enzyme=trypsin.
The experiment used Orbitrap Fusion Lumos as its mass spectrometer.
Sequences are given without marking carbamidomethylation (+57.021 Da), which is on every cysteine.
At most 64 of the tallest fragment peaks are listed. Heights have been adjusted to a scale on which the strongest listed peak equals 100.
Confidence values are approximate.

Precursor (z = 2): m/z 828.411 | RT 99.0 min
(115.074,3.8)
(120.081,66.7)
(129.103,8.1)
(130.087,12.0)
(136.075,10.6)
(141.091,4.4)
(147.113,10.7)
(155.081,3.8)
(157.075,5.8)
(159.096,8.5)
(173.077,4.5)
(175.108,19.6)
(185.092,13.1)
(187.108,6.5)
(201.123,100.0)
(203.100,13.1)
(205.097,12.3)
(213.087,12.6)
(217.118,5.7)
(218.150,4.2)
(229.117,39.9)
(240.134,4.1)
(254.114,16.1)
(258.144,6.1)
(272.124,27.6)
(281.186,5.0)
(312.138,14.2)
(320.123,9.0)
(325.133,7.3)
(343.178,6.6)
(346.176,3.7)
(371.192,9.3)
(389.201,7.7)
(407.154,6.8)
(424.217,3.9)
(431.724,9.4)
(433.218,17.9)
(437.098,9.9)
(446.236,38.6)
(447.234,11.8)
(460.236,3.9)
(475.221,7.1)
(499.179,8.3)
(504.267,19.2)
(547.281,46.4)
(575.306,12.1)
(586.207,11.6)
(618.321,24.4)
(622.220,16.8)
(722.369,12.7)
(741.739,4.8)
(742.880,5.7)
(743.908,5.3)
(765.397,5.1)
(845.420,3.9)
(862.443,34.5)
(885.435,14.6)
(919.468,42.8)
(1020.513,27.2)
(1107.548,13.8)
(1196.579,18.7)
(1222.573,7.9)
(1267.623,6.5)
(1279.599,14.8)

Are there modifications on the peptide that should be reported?
Yes, the peptide carries deamidation on N12.

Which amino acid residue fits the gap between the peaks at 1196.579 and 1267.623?
The gap amounts to 71.044; the matching residue is alanine (A) at residue mass 71.037.

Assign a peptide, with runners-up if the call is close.
1. TTSVAPDVYFAN[Deamidated]LEK (95%)

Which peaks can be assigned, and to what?
120.081 -> imm. F, 272.124 -> b3-H2O, 175.108 -> a2, 504.267 -> y4, 1196.579 -> y10, 885.435 -> y7, 185.092 -> b2-H2O, 203.100 -> b2, 722.369 -> y6, 575.306 -> y5, 130.087 -> y1-NH3, 147.113 -> y1, 136.075 -> imm. Y, 371.192 -> b4-H2O, 129.103 -> y1-H2O, 389.201 -> b4, 475.221 -> int. PDVY, 1267.623 -> y11, 258.144 -> y2-H2O, 460.236 -> b5

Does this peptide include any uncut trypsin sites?
No missed sites.

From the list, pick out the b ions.
b2, b4 and b5.

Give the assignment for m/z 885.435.
m/z 885.435 corresponds to y7, i.e. the last 7 residues (YFANLEK), charge 1+.

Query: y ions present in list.
y1, y4, y5, y6, y7, y10 and y11.